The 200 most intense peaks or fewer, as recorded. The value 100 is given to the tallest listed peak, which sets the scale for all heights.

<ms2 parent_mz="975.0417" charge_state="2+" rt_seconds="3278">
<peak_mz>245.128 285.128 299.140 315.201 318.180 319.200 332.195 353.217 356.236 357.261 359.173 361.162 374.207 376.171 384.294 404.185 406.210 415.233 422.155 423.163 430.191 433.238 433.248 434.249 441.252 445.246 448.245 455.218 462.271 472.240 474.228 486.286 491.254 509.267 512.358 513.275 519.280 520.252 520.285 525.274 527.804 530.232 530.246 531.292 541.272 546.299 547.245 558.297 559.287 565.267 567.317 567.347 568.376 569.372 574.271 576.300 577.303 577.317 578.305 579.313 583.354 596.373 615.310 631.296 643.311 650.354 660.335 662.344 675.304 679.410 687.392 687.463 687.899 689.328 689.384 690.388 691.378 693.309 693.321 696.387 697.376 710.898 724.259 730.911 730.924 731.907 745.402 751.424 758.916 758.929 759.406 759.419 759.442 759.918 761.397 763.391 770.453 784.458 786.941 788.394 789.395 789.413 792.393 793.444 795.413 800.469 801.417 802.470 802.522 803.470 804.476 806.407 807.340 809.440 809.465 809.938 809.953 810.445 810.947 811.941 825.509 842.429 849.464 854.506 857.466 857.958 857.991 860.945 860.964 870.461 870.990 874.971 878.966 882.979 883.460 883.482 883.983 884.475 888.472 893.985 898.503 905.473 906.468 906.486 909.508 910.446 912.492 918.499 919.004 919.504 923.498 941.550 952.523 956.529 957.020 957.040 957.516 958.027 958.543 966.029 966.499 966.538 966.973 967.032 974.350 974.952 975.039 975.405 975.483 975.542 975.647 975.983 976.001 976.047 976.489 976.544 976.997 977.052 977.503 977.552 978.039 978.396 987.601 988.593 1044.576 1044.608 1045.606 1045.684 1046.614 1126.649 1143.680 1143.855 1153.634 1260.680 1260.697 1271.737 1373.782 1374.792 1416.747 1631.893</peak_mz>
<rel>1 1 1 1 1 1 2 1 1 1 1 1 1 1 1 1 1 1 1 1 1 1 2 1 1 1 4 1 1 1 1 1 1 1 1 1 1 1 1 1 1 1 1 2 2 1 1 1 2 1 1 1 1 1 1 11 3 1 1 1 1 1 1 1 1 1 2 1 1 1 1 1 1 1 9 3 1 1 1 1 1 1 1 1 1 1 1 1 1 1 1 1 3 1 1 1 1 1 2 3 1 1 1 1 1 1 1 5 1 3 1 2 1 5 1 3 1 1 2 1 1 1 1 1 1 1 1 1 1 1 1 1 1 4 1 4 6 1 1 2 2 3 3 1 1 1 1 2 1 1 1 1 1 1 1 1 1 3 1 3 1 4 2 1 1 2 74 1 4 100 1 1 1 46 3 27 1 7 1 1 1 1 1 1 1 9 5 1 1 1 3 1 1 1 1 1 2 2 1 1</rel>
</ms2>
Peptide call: IAFTGSTQVGK(cam)IIGAETAK 90%
Modifications: carbamidomethylation on K11; Formula: C86H145N23O28; Theoretical neutral mass: 1948.0629 Da; Precursor mass error: +3.0 ppm; Bonds covered: 14 of 18; Residues whose order the peaks leave open: G5-T7, T17-K19
What each peak is: parent 2+ 13C (975.54); parent 2+ (975.04); y6 (576.30); y10 (1044.61); y7 (689.38); y17 2+ 13C2 (883.98); y10 13C (1045.61); y8 (802.47); y16 2+ (809.44); y4 (448.25); y17 2+ (882.98); y17 2+ 13C (883.48); parent-NH3 2+ (966.54); y11 (1143.68); y7 13C (690.39); b8-H2O (788.39); b9 (905.47); y8 13C (803.47); y16 2+ 13C (809.94); b9 13C (906.47); y6 13C (577.30); parent-H2O 2+ (966.03); y18 2+ (918.50); b13 13C (1374.79); b8 (806.41); b3 (332.20); b6-H2O (559.29); b13 (1373.78); y16 2+ 13C3 (810.95); b4 (433.25); b7-H2O (660.34); y5 (519.28); y3 (319.20); y16 2+ 13C2 (810.45); b13 2+ (687.39); y9 (987.60); y18 2+ 13C2 (919.50); y8 13C2 (804.48); y6-H2O (558.30); y18-H2O 2+ (909.51); b12 (1260.68); y6 13C2 (578.31); b15 2+ (751.42); y11-NH3 (1126.65); b4-H2O (415.23); b17-H2O 2+ (857.47); y15 2+ (758.93); y8-H2O (784.46); y10 13C2 (1046.61); y12 (1271.74); parent-NH3 2+ 13C (967.03); y6 13C3 (579.31); y18 2+ 13C (919.00); b13 2+ 13C (687.90); b8-H2O 13C (789.40)

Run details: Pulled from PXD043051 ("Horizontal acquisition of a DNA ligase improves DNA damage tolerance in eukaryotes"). Derived from Adineta vaga. Experimental condition: material: whole animal soluble protein extract. Proteins were digested with trypsin. The mass spectrometer used for acquisition was timsTOF Pro.